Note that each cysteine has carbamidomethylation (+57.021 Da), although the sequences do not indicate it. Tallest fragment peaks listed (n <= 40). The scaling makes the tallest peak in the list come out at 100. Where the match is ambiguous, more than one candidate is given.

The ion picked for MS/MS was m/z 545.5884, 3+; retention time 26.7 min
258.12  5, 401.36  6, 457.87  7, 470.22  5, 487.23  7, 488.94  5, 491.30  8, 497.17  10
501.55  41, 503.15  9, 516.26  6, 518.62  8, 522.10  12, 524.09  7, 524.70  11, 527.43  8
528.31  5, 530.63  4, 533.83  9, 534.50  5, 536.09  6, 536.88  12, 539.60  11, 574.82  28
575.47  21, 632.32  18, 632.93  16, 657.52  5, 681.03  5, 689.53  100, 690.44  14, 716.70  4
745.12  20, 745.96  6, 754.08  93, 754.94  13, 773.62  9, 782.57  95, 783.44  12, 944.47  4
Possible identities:
1. AGENDFSIM(ox)YSTRK | near certain, 99%
Modifications: oxidation on M9 | Formula: C69H107N19O25S | Theoretical neutral mass: 1633.7406 Da | Precursor error: +1.7 ppm | Explained intensity: 68% | Measured neutral mass: 1633.743 Da
Labelled peaks: 689.53 (y11²⁺), 782.57 (y13²⁺), 754.08 (y12²⁺), 501.55 (y8²⁺), 574.82 (y9²⁺), 745.12 (b13²⁺ or y12-H2O²⁺), 632.32 (y10²⁺), 522.10 (y13³⁺), 539.60 (prec-H2O³⁺), 503.15 (y12³⁺), 457.87 (y7²⁺), 487.23 (b5), 401.36 (y6²⁺), 470.22 (b5-NH3), 258.12 (b3)

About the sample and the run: Experimental condition: run type: standard; material: synthetic tryptic peptide pool. Spectra were acquired by CID fragmentation; the instrument was Orbitrap Fusion ETD. Low-resolution MS/MS; allow 0.5 m/z on fragment masses. No biological sample was used; the peptides were synthesised.